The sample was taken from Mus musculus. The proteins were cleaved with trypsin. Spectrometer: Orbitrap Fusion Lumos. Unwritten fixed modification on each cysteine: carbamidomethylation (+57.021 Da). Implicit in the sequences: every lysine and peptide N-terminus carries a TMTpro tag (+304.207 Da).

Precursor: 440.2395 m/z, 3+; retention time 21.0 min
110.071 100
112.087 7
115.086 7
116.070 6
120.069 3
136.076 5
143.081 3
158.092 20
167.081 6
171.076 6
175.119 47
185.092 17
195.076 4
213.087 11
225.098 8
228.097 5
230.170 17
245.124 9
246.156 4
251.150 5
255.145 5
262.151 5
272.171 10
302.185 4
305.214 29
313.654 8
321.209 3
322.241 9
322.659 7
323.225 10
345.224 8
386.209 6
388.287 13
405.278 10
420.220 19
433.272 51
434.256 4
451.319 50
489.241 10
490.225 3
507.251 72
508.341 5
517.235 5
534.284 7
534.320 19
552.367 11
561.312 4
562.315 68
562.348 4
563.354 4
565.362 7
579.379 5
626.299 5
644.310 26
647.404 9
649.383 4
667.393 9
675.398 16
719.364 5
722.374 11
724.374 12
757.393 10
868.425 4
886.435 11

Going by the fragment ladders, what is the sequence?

Neutral mass 1317.697 Da (precursor m/z 440.2395, 3+).

The y-ion series, read from the C-terminus, with a start of 19.018 (water plus a proton):
y1 175.119: +156.101 = R
y2 262.151: +87.032 = S
y4 420.220: +158.069 = a gap (could be A + S, or G + T, in either order)
y5 507.251: +87.031 = S
y6 644.310: +137.059 = H
y7 757.393: +113.083 = L/I
y8 886.435: +129.042 = E
Interval from the last y ion to the full peptide (MH+): 432.27 = Q with the terminal +304.21

In the b series, reading runs from the N-terminus and begins at a proton (1.007):
b1 433.272: +432.265 = Q with the terminal +304.21
b2 562.315: +129.043 = E
b3 675.398: +113.083 = L/I

Result: QELHS<158.069>SR, incomplete where a mass is shown. L is written for L/I.

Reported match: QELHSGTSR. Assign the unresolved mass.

The gap of 158.069 is GT, calculated 158.069.
The peptide's calculated mass is 1317.696 Da.

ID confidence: near certain, 99%
Ions assigned: {"110.071": "imm H", "112.087": "imm R-17", "158.092": "y1-17", "175.119": "y1", "225.098": "int(HS)", "245.124": "y2-17", "251.150": "int(LH)", "262.151": "y2", "305.214": "whole tag", "313.654": "y6-18^2", "322.659": "y6^2", "405.278": "a1", "420.220": "y4", "433.272": "b1", "489.241": "y5-18", "490.225": "y5-17", "507.251": "y5", "534.320": "a2", "562.315": "b2", "626.299": "y6-18", "644.310": "y6", "647.404": "a3", "675.398": "b3", "757.393": "y7", "868.425": "y8-18", "886.435": "y8"}